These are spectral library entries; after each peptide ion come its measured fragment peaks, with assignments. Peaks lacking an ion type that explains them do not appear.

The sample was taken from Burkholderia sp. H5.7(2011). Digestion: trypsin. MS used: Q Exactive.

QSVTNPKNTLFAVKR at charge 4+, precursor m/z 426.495
m/z=120.081 | intensity=1000 | label=imm(F)
m/z=175.118 | intensity=502 | label=y1
m/z=197.128 | intensity=404 | label=int(TL-18)
m/z=215.138 | intensity=187 | label=int(TL)
m/z=216.098 | intensity=217 | label=b2
m/z=226.154 | intensity=120 | label=int(PK)
m/z=237.161 | intensity=70 | label=y4(2+)
m/z=303.212 | intensity=114 | label=y2
m/z=310.697 | intensity=240 | label=y5(2+)
m/z=391.906 | intensity=110 | label=y10(3+)
m/z=402.280 | intensity=228 | label=y3
m/z=441.246 | intensity=80 | label=int(TNPK)
m/z=463.606 | intensity=103 | label=y12(3+)
m/z=473.318 | intensity=666 | label=y4
m/z=476.742 | intensity=184 | label=b9-18(2+)
m/z=512.246 | intensity=223 | label=b5-18
m/z=587.359 | intensity=381 | label=y10(2+)
m/z=620.386 | intensity=896 | label=y5
m/z=733.465 | intensity=65 | label=y6
m/z=948.548 | intensity=70 | label=y8
Match probability: 99%